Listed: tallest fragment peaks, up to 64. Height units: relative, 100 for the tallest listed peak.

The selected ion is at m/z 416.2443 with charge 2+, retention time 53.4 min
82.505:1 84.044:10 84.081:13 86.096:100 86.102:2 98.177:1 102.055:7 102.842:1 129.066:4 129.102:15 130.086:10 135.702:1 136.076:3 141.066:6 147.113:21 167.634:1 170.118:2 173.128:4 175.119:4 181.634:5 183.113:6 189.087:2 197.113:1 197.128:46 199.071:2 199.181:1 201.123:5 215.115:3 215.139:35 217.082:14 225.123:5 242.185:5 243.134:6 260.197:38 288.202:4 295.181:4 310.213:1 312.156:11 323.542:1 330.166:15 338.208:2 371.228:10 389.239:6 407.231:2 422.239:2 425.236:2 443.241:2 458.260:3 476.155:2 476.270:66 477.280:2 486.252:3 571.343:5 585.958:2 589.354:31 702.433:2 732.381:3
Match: ELLSELK, firm, 98%
Error: -1.1 ppm | Bonds covered: 6 of 6 | Precursor neutral mass: 830.474 Da | Residues the ladder does not order: none
Ions assigned:
mz,ion
147.11,y1
260.20,y2
389.24,y3
476.27,y4
589.35,y5
295.18,y5(2+)
702.43,y6
243.13,b2
129.10,y1-H2O
130.09,y1-NH3
242.19,y2-H2O
371.23,y3-H2O
458.26,y4-H2O
571.34,y5-H2O
225.12,b2-H2O
338.21,b3-H2O
425.24,b4-H2O
102.06,a1
215.14,a2
173.13,internal-LS-CO
183.11,internal-LS-H2O
189.09,internal-SE-CO
199.07,internal-SE-H2O
201.12,internal-LS
217.08,internal-SE
312.16,internal-LSE-H2O
330.17,internal-LSE
84.04,imm(E-H2O)
84.08,imm(K-NH3)
86.10,imm(L/I)

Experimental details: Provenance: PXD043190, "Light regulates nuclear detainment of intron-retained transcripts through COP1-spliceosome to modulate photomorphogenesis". The sample under study is from Arabidopsis thaliana. Conditions of this sample: genotype: DCS1 overexpression (YFP tag); treatment: immunoprecipitation bait DCS1 (YFP tag). Protease: trypsin. These are HCD spectra acquired on Orbitrap Fusion.